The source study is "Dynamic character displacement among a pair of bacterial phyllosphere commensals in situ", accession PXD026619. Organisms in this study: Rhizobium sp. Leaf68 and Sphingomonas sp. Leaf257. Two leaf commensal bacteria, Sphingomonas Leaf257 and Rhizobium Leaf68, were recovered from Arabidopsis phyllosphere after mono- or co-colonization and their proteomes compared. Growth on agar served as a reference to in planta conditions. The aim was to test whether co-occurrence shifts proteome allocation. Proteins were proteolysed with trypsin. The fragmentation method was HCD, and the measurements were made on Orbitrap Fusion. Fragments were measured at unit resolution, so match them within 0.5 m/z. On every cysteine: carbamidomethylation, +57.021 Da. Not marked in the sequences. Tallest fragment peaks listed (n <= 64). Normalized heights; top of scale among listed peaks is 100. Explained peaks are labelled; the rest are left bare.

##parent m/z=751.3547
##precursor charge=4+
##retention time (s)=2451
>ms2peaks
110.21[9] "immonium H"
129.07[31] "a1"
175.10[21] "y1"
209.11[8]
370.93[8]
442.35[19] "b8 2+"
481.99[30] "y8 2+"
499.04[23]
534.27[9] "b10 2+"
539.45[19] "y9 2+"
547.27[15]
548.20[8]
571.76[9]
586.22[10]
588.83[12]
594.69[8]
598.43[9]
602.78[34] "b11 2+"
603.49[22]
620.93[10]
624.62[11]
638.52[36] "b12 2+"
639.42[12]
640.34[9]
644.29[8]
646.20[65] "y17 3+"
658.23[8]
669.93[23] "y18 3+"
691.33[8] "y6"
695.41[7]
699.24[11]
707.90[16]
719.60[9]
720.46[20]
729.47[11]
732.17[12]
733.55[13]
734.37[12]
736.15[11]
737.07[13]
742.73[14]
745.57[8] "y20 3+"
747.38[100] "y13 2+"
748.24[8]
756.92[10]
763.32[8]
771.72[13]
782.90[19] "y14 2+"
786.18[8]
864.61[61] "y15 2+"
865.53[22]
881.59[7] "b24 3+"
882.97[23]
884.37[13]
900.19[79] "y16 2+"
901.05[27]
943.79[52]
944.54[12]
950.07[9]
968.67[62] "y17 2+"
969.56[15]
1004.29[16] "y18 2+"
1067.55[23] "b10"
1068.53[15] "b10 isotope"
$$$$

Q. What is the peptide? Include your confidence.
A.
- RPNLGCANLAHAYAGTEEDRDAMKADR - 99%

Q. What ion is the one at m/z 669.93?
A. m/z 669.93 is labelled y18 3+, which refers to the last 18 residues (AHAYAGTEEDRDAMKADR), charge 3+.

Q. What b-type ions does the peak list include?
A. b8, b10, b11, b12 and b24.

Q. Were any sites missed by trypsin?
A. The number of missed sites is 2: after R20 and K24.

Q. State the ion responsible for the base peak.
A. At m/z 747.38 the ion is y13 2+, which denotes the last 13 residues (GTEEDRDAMKADR), charge 2+.